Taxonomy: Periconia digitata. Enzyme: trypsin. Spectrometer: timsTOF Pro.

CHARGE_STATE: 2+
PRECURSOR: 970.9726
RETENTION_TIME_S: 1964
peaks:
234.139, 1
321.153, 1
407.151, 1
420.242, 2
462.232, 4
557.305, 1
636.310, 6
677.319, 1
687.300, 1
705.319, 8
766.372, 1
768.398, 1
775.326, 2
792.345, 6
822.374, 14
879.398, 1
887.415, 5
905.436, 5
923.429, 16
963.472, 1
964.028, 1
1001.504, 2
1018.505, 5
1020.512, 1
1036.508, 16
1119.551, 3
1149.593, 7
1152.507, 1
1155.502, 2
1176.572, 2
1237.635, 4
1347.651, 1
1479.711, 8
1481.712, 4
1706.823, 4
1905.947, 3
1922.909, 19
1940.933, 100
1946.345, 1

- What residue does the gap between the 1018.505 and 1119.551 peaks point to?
  Here the gap is 101.046, a match for threonine (T) with its residue mass of 101.048.

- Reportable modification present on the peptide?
  No, there is none to report.

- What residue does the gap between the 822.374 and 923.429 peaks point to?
  The distance between the peaks is 101.055, which fits the residue mass of threonine (T), 101.048.

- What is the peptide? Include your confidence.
  SFNIDQSILTGESESVSK
Conf.: 99%

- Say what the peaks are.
  234.14 y2; 321.15 a3; 420.24 y4; 462.23 b4; 636.31 y6; 677.32 a6; 687.30 b6-H2O; 705.32 b6; 775.33 b7-NH3; 792.35 b7; 822.37 y8; 887.42 b8-H2O; 905.44 b8; 923.43 y9; 1001.50 b9-NH3; 1018.51 b9; 1036.51 y10; 1119.55 b10; 1149.59 y11; 1176.57 b11; 1347.65 y13-NH3; 1479.71 y14; 1706.82 y16; 1940.93 precursor